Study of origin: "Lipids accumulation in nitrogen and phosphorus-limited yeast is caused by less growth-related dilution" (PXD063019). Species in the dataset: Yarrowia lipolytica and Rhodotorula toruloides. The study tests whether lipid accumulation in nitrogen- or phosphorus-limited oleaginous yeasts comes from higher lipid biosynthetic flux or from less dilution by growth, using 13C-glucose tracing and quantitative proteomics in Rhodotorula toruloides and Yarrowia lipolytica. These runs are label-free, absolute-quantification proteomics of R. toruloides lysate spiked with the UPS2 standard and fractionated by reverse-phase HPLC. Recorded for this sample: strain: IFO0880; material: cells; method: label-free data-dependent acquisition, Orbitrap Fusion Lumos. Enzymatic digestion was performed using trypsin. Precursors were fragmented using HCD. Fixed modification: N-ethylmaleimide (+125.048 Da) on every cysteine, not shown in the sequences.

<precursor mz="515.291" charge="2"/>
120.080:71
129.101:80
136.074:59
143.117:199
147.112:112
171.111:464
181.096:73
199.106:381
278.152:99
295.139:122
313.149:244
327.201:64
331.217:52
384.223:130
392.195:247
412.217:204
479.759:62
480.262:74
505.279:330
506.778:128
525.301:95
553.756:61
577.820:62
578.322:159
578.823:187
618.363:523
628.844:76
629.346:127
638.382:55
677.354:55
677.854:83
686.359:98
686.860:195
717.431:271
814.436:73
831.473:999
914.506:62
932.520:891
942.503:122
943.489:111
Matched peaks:
* 147.11 = y1
* 278.15 = y2
* 392.20 = y3
* 505.28 = y4
* 618.36 = y5
* 717.43 = y6
* 831.47 = y7
* 932.52 = y8
* 199.11 = b2
* 313.15 = b3
* 412.22 = b4
* 525.30 = b5
* 638.38 = b6
* 129.10 = y1-H2O
* 914.51 = y8-H2O
* 181.10 = b2-H2O
* 295.14 = b3-H2O
* 171.11 = a2
* 384.22 = a4
* 506.78 = precursor-NH3++
* 327.20 = internal NVL
Assignment: PTNVLLNMK
Confidence: confident
Modified residues: none | Elemental formula: C45H80N12O13S | Theoretical neutral mass: 1028.5689 Da | Explained intensity: 74% | Cleavages seen: 8 of 8 | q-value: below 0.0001